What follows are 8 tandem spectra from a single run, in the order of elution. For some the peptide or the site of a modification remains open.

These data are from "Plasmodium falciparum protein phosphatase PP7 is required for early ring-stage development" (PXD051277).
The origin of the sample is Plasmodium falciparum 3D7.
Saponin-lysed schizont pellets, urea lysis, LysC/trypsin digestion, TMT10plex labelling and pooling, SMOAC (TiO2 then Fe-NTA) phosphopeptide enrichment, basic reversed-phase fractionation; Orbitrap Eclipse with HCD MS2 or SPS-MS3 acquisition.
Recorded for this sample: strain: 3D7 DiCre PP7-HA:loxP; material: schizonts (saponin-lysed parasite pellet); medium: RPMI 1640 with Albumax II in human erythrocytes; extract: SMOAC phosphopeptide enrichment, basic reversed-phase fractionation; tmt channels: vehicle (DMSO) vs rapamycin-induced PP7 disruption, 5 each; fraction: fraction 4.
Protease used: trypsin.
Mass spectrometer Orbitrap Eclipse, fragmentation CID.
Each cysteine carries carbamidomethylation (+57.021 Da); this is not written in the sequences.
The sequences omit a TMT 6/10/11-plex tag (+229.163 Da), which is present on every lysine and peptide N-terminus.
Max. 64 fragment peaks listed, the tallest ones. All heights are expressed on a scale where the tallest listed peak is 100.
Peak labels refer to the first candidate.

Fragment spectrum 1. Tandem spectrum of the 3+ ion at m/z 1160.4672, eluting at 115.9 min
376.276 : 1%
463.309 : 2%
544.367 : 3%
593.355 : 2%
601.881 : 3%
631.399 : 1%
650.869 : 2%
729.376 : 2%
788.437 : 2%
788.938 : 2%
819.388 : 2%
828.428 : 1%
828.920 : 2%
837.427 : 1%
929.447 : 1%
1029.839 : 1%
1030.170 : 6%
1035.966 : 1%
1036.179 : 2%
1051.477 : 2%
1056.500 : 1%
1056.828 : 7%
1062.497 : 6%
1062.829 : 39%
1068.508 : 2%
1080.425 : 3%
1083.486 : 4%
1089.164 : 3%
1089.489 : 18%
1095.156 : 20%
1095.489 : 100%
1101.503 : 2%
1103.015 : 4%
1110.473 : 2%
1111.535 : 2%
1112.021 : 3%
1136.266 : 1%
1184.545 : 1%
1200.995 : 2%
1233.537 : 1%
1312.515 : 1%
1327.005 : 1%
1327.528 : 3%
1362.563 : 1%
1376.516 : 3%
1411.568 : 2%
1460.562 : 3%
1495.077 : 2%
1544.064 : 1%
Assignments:
376.276  y1
463.309  y2
729.376  y4
593.355  y6++
650.869  y7++
837.427  y10++
1080.425  b6
544.367  y3-H2O
631.399  y4-H3PO4
601.881  y7-H3PO4++
788.437  y10-H3PO4++
929.447  y12-H3PO4++
819.388  b5-H3PO4
1312.515  b8-H3PO4
788.938  y10-H3PO4++ 13C
Hits: {"YNNS[Phospho]EYS[Phospho]YNS[Phospho]DEEDDKVS[Phospho]VSK": "tentative", "YNNSEY[Phospho]S[Phospho]YNS[Phospho]DEEDDKVS[Phospho]VSK": "speculative"}
The peaks do not settle the modification site.
Precursor neutral mass: 3478.380 Da

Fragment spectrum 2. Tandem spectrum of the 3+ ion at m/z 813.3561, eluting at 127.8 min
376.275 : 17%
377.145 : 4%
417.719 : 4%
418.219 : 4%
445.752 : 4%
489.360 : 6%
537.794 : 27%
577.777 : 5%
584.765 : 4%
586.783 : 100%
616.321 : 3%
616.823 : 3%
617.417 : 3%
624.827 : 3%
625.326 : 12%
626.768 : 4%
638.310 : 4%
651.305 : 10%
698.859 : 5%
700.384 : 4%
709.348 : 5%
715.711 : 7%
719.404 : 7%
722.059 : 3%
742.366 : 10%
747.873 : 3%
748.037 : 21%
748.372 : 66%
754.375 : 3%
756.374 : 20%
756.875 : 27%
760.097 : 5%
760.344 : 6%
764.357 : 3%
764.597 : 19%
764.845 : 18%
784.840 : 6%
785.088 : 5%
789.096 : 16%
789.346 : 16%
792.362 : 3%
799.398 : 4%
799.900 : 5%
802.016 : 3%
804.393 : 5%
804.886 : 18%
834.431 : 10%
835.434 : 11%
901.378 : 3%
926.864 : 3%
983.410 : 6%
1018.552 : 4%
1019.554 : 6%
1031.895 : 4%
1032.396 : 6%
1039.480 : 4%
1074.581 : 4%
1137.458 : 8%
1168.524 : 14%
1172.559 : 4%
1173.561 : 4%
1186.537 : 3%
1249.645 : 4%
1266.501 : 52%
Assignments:
376.275  y1
489.360  y2
617.417  y3
1172.559  y8
586.783  y8++
651.305  y9++
638.310  b3
709.348  b4
1137.458  b7
1266.501  b8
445.752  y6-H3PO4++
1074.581  y8-H3PO4
537.794  y8-H3PO4++
577.777  y8-H2O++
1039.480  b7-H3PO4
1168.524  b8-H3PO4
1173.561  y8 13C
Hits: {"S[Phospho]IQAS[Phospho]NFEPSGS[Phospho]M[Oxidation]QLK": "good", "S[Phospho]IQAS[Phospho]NFEPS[Phospho]GSM[Oxidation]QLK": "speculative"}
The peaks do not settle the modification site.
PTMs: phosphorylation on S1, phosphorylation on S5, phosphorylation on S12 and oxidation on M13; Molecular formula: C89[13C]8H161N22[15N]2O40P3S; Error: +0.8 ppm; Share of listed intensity explained: 40%; Protein: Inner membrane complex protein 1c, putative (PF3D7_1003600, Q8IK01); Precursor neutral mass: 2437.046 Da; Stretches of unproven order: S1-Q3, S5-F7, P9-M13

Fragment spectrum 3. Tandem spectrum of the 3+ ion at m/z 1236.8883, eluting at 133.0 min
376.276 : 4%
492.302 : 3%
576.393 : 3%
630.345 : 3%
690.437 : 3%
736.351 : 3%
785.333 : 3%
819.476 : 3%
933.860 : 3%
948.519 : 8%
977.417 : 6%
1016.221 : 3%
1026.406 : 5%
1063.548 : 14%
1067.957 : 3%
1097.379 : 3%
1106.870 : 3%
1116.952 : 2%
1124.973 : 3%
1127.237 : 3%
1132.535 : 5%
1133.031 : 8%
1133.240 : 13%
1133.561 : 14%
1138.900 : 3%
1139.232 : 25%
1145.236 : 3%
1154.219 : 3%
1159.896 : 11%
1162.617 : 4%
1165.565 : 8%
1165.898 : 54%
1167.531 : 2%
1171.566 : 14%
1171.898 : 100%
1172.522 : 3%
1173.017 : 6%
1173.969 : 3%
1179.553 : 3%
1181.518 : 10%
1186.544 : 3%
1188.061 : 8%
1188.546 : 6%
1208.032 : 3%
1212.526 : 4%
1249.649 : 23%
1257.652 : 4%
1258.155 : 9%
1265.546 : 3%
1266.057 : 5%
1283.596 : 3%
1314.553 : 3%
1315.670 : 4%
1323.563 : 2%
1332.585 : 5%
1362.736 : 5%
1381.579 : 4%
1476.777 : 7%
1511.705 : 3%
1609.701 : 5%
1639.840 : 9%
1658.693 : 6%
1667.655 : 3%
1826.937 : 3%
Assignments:
376.276  y1
576.393  y3
690.437  y4
819.476  y5
948.519  y6
1063.548  y7
1162.617  y8
1249.649  y9
1362.736  y10
1476.777  y11
1639.840  y12
1257.652  y18++
492.302  b2
1667.655  b9
1116.952  b14++
1173.969  b15++
1323.563  b18++
1097.379  b7-H3PO4
785.333  b9-H3PO4++
933.860  b11-NH3++
1026.406  b13-H2O++
1067.957  b14-H3PO4++
1124.973  b15-H3PO4++
1181.518  b16-H3PO4++
1314.553  b18-H2O++
1258.155  y18++ 13C
Hits: {"YVS[Phospho]S[Phospho]SS[Phospho]DKDESSVYNISVDEENSLK": "speculative", "YVS[Phospho]S[Phospho]S[Phospho]SDKDESSVYNISVDEENSLK": "speculative", "YVS[Phospho]SS[Phospho]S[Phospho]DKDESSVYNISVDEENSLK": "speculative", "YVSS[Phospho]S[Phospho]S[Phospho]DKDESSVYNISVDEENSLK": "speculative"}
The peaks do not settle the modification site.
Protein: Protein DOP1 homolog PFC0245c (PFC0245c, O97239); Precursor neutral mass: 3707.643 Da

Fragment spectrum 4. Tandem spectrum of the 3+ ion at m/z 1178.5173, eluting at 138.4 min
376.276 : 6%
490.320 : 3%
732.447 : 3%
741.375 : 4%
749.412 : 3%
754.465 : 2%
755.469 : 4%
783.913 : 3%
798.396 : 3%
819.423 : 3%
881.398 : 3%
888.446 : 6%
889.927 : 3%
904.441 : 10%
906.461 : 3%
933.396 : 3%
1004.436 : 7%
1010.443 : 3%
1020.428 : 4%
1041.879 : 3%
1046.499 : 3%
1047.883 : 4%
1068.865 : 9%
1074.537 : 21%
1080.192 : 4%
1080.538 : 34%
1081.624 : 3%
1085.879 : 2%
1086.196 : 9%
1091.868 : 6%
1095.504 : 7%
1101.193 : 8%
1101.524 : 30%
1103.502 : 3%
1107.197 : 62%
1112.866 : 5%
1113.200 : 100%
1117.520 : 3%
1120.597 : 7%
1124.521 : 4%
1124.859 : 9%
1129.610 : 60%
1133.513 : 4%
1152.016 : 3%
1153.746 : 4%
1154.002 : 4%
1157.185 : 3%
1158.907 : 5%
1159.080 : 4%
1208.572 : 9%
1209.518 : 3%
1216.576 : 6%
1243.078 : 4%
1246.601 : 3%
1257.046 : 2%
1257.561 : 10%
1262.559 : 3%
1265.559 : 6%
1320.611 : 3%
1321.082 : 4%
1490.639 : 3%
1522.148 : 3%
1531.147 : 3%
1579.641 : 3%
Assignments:
376.276  y1
490.320  y2
933.396  y5
1020.428  y6
1133.513  y7
1246.601  y8
1262.559  y16++
881.398  b5
1010.443  b6
741.375  b8++
798.396  b9++
1004.436  b12++
1257.561  b16++
1579.641  b21++
749.412  b9-H3PO4++
889.927  b11-H3PO4++
1208.572  b16-H3PO4++
1157.185  prec-CH4SO+++
Hits: {"NLS[Phospho]QEENKNS[Phospho]NMS[Phospho]LLLSS[Phospho]M[Oxidation]ENK": "fair"}
Precursor neutral mass: 3532.530 Da

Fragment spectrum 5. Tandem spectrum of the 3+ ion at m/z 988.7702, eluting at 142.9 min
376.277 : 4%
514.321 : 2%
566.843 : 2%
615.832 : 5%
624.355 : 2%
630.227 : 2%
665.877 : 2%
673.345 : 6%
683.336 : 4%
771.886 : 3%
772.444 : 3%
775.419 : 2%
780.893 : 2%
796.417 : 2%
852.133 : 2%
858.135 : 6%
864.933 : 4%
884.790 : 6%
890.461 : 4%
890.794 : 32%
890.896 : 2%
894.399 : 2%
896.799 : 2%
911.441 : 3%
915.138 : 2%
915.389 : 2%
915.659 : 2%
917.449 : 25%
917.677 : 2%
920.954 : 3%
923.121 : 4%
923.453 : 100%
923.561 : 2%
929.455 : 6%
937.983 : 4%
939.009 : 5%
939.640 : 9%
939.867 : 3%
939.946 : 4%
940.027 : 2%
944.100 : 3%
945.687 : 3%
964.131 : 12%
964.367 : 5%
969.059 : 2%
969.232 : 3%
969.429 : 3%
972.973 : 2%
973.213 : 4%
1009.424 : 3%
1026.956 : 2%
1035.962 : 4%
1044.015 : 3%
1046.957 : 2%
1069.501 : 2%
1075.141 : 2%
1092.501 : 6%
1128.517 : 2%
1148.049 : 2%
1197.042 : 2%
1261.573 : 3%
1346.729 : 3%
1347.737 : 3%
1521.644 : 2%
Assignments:
376.277  y1
894.399  y5
1009.424  y6
615.832  b6++
673.345  b7++
780.893  b9++
1035.962  b13++
1092.501  b14++
683.336  y4-H3PO4
796.417  y5-H3PO4
911.441  y6-H3PO4
1521.644  y11-H3PO4
1261.573  y17-H3PO4++
775.419  b5-H3PO4
566.843  b6-H3PO4++
624.355  b7-H3PO4++
771.886  b9-H2O++
864.933  b11-H3PO4++
929.455  b12-H3PO4++
1026.956  b13-H2O++
Hits: {"DTFS[Phospho]LKDTNS[Phospho]VEDIAS[Phospho]S[Phospho]K": "tentative", "DTFS[Phospho]LKDT[Phospho]NSVEDIAS[Phospho]S[Phospho]K": "speculative", "DT[Phospho]FSLKDTNS[Phospho]VEDIAS[Phospho]S[Phospho]K": "speculative", "DT[Phospho]FSLKDT[Phospho]NSVEDIAS[Phospho]S[Phospho]K": "speculative"}
The peaks do not settle the modification site.
Protein: Chromatin assembly factor 1 subunit B, putative (PF3D7_1329300, Q8IE52); Precursor neutral mass: 2963.289 Da

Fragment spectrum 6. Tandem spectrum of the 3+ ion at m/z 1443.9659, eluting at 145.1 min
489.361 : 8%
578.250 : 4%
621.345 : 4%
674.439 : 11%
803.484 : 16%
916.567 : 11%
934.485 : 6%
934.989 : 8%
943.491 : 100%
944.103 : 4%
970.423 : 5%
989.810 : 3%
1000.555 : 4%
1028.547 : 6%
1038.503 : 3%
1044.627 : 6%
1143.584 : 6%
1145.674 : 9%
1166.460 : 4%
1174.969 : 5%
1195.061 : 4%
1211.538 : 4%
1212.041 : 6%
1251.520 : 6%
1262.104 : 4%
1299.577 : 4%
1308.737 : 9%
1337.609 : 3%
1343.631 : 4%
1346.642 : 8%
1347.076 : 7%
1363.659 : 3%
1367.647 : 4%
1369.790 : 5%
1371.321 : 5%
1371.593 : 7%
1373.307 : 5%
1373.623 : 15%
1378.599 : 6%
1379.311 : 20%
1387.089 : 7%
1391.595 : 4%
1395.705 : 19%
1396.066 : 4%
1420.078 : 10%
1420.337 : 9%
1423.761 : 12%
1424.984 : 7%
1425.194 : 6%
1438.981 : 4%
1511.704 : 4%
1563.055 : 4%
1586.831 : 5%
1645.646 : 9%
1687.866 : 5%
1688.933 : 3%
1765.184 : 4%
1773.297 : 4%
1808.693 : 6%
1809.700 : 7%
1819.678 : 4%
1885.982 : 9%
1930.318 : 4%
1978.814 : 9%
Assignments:
489.361  y2
674.439  y4
803.484  y5
916.567  y6
1044.627  y7
1145.674  y8
1308.737  y9
1423.761  y10
1586.831  y11
1687.866  y12
1885.982  y14
943.491  y14++
1028.547  y16++
621.345  b3
1251.520  b8
1645.646  b11
1808.693  b12
934.485  y14-H2O++
1038.503  b7-H3PO4
578.250  PTTYD internal
934.989  y14-H2O++ 13C
1809.700  b12 13C
Hits: {"YIDGNT[Phospho]YDS[Phospho]NIYS[Phospho]ANNGIPTTYDYTQIEGQLK": "fair", "YIDGNTY[Phospho]DS[Phospho]NIYS[Phospho]ANNGIPTTYDYTQIEGQLK": "speculative", "YIDGNT[Phospho]YDS[Phospho]NIY[Phospho]SANNGIPTTYDYTQIEGQLK": "speculative"}
The peaks do not settle the modification site.
Protein: Glideosome associated protein with multiple membrane spans 2 (PF3D7_0423500, Q8IFN1); Precursor neutral mass: 4328.876 Da

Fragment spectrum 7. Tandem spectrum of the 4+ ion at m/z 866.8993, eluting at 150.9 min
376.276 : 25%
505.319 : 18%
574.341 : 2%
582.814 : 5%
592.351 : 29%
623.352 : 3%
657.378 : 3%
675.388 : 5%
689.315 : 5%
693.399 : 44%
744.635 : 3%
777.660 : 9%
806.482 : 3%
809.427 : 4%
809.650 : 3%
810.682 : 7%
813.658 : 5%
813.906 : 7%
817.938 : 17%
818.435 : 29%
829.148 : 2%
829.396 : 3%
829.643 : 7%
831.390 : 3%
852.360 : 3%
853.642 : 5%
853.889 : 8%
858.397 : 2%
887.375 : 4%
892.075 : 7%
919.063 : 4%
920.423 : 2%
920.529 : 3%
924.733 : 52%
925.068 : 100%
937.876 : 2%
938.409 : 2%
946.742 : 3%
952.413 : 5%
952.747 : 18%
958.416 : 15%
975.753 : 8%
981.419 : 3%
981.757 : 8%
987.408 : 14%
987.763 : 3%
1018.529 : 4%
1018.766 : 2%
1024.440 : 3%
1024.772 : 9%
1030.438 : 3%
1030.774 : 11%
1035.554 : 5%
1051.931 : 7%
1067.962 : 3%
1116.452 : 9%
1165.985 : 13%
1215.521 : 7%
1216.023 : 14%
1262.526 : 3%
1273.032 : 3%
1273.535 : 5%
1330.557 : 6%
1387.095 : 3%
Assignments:
376.276  y1
505.319  y2
592.351  y3
693.399  y4
806.482  y5
920.529  y6
1035.554  y7
689.315  b7++
937.876  b11++
987.408  b12++
1051.931  b13++
1116.452  b14++
1165.985  b15++
1215.521  b16++
1273.032  b17++
574.341  y3-H2O
675.388  y4-H2O
1018.529  y7-NH3
582.814  b6-H3PO4++
1216.023  b16++ 13C
1273.535  b17++ 13C
Hits: {"KNS[Phospho]NT[Phospho]VDSS[Phospho]ENVEEVVDNLTSEK": "tentative", "KNS[Phospho]NT[Phospho]VDS[Phospho]SENVEEVVDNLTSEK": "tentative"}
The peaks do not settle the modification site.
Protein: KS1 protein (PF3D7_1441100, Q8IL59); Precursor neutral mass: 3463.568 Da

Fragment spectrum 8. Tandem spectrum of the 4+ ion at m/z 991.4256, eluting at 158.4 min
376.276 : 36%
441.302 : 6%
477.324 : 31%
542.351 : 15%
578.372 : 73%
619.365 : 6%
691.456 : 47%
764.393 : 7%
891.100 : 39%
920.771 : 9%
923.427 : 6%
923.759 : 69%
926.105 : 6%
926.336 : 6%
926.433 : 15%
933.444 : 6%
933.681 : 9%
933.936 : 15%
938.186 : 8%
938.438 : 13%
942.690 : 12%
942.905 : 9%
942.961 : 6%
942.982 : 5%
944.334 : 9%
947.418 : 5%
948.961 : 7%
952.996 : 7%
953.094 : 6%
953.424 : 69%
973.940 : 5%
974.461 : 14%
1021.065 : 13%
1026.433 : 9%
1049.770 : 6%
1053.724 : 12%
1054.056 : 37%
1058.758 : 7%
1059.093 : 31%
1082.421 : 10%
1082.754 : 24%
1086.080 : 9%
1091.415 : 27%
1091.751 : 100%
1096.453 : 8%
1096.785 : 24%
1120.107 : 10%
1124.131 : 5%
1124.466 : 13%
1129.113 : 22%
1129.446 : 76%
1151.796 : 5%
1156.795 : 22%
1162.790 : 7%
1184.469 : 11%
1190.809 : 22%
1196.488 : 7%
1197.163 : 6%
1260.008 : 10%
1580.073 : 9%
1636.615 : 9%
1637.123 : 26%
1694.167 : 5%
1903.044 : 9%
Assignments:
376.276  y1
477.324  y2
578.372  y3
691.456  y4
764.393  b11++
1260.008  b18++
1580.073  b23++
1053.724  b23+++
1636.615  b24++
1091.415  b24+++
1129.113  b25+++
1162.790  b26+++
1196.488  b27+++
1054.056  b23+++ 13C
1091.751  b24+++ 13C
1129.446  b25+++ 13C
1637.123  b24++ 13C
Hits: {"HNPLENVIEHDS[Phospho]DS[Phospho]TT[Phospho]FLS[Phospho]NDDEIITTK": "speculative", "HNPLENVIEHDS[Phospho]DS[Phospho]T[Phospho]TFLS[Phospho]NDDEIITTK": "speculative", "HNPLENVIEHDSDS[Phospho]T[Phospho]T[Phospho]FLS[Phospho]NDDEIITTK": "speculative", "HNPLENVIEHDS[Phospho]DST[Phospho]T[Phospho]FLS[Phospho]NDDEIITTK": "speculative"}
The peaks do not settle the modification site.
Precursor neutral mass: 3961.673 Da